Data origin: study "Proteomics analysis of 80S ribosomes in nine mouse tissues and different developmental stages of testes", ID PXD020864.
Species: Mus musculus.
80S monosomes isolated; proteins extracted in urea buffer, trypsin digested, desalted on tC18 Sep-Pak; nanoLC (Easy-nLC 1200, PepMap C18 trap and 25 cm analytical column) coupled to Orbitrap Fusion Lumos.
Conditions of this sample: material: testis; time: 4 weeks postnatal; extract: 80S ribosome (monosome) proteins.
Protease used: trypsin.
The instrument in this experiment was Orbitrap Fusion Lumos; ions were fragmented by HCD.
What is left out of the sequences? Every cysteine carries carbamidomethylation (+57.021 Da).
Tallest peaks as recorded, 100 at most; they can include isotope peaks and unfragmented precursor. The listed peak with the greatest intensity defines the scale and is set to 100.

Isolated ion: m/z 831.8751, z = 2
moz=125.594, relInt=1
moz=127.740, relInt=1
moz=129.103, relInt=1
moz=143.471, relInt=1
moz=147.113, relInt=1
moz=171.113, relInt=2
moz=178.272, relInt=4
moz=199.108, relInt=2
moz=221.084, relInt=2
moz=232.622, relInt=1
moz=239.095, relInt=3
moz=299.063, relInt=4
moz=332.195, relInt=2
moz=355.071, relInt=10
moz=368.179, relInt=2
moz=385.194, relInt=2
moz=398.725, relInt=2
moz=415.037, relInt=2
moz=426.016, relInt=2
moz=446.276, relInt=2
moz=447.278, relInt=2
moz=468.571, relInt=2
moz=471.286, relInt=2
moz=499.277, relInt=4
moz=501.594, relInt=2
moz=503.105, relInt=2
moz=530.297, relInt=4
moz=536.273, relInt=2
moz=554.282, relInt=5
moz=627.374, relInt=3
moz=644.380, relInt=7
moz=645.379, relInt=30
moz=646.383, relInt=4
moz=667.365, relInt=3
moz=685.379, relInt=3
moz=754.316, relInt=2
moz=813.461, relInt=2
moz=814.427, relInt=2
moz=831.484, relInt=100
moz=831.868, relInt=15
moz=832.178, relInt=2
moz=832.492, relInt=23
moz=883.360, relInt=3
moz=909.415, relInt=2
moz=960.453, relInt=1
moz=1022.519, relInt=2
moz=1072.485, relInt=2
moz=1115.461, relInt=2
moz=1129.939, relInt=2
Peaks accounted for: {"129.10": "y1-H2O", "147.11": "y1", "332.20": "y3", "530.30": "y5", "754.32": "b6", "883.36": "b7", "909.42": "y8", "1022.52": "y9", "1115.46": "b9-H2O"}
First choice: [Acetyl]-MDQSHLESYPTGQK
Match probability: 90%
Competing matches: none
Mods: acetylation on the N-terminus; Share of listed intensity explained: 7%; Bond coverage: 6 of 13; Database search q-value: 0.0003; Measured neutral mass: 1661.736 Da; Residues whose order the peaks leave open: M1-H5, S8-Y9, P10-T11, G12-Q13